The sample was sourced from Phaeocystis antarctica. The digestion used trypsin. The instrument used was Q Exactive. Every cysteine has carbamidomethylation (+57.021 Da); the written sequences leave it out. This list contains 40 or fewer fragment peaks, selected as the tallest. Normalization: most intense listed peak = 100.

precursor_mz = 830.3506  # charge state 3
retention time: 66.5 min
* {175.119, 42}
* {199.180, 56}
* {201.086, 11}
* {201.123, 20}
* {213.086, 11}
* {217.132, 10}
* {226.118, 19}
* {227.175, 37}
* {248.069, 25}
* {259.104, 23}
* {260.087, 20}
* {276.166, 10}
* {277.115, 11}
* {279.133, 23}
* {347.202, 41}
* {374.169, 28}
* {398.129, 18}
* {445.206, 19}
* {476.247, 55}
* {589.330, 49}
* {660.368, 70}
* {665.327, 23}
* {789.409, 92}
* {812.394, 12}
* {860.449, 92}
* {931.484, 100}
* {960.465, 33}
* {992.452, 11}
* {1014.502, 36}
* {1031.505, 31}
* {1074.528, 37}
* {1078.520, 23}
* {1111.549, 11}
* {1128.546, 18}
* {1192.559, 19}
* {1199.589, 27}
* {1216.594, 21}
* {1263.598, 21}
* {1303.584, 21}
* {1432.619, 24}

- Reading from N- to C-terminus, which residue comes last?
  Arginine (R)

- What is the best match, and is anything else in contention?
  GDSCSPFEAQM[Oxidation]ANM[Oxidation]AAEALEATR
P(correct): 0.99
Could also be: -

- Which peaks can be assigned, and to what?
  175.119: y1; 201.086: int(EA); 248.069: int(SC); 260.087: b3; 276.166: y2; 347.202: y3; 374.169: int(PFE); 445.206: int(PFEA); 476.247: y4; 589.330: y5; 660.368: y6; 789.409: y7; 860.449: y8; 931.484: y9; 1078.520: y10; 1192.559: y11; 1263.598: y12